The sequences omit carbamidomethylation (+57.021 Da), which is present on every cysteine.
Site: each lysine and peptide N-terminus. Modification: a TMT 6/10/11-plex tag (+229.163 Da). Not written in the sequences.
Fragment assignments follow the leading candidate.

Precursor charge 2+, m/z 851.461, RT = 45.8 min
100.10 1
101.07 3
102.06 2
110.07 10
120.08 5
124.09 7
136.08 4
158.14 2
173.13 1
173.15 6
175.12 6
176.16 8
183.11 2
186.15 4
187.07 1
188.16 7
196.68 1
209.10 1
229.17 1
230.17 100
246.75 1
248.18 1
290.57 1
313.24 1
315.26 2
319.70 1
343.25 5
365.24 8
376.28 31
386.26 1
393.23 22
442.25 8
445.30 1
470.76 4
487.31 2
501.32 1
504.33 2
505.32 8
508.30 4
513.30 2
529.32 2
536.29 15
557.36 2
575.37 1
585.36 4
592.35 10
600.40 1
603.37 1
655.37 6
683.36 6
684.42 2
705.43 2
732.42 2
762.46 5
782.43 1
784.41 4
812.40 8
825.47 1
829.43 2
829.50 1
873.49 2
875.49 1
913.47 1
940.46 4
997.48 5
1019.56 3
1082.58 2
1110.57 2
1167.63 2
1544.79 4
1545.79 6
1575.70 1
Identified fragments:
m/z 376.28: y1 +K
m/z 505.32: y2 +E
m/z 592.35: y3 +S
m/z 705.43: y4 +L
m/z 762.46: y5 +G
m/z 1019.56: y7 +EQ
m/z 393.23: b1 +Y
m/z 536.29: b2 +E(me)
m/z 683.36: b3 +F
m/z 812.40: b4 +E
m/z 940.46: b5 +Q
m/z 997.48: b6 +G
m/z 1110.57: b7 +L
m/z 487.31: y2-18
m/z 873.49: y6-17
m/z 365.24: a1
m/z 508.30: a2
m/z 655.37: a3
m/z 784.41: a4
m/z 1082.58: a7
m/z 101.07: immonium Q
m/z 102.06: immonium E
m/z 120.08: immonium F
m/z 136.08: immonium Y
m/z 230.17: intact tag
Proposed sequence: YE(me)FEQGLSEK
Posterior probability: 0.90
Modified residues: methylation on E2
Elemental formula: C72[13C]8H122N14[15N]2O24
Calculated mass: 1700.9027 Da
Matched intensity: 67%
Backbone bonds with an ion: 9 of 9
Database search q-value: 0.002
Taxon: Mus musculus

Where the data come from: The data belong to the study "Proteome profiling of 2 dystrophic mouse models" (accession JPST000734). The sample was sourced from Mus musculus. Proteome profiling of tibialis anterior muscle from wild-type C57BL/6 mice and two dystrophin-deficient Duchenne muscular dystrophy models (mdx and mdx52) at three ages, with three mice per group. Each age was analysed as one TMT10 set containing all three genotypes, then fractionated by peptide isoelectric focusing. For digestion, trypsin was used. Acquisition: HCD on Q Exactive.